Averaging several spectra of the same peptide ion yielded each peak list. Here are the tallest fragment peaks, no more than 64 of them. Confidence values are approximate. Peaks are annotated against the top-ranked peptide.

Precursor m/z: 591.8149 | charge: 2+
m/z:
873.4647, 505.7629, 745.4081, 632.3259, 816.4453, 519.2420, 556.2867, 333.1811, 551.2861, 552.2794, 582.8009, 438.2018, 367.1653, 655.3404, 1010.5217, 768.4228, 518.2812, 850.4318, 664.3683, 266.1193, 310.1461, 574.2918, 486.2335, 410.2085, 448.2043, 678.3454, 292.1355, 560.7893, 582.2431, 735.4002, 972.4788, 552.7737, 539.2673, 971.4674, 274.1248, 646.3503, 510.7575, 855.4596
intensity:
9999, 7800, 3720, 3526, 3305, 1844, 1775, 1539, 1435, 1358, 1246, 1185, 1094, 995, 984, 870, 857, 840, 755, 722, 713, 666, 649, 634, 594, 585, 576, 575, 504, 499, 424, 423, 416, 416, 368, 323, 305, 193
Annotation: 333.18 is y3+; 448.20 is y4+; 519.24 is y5+; 632.33 is y6+; 745.41 is y7+; 816.45 is y8+; 873.46 is y9+; 1010.52 is y10+; 505.76 is y10++; 556.29 is y11++; 310.15 is b3+; 367.17 is b4+; 438.20 is b5+; 551.29 is b6+; 664.37 is b7+; 735.40 is b8+; 850.43 is b9+; 855.46 is y9-H2O+; 292.14 is b3-H2O+; 646.35 is b7-H2O+; 410.21 is a5+; 582.80 is parent-H2O++; 266.12 is int(HGA)
Match: ATHGALLADTGR, confident
Formula: C49H83N17O17; Calculated monoisotopic mass: 1181.6153 Da; Explained intensity: 83%; Backbone bonds with an ion: 9 of 11; Stretches of unproven order: T10-R12

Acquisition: The sample material stems from Zea mays. The fragments were produced by CID.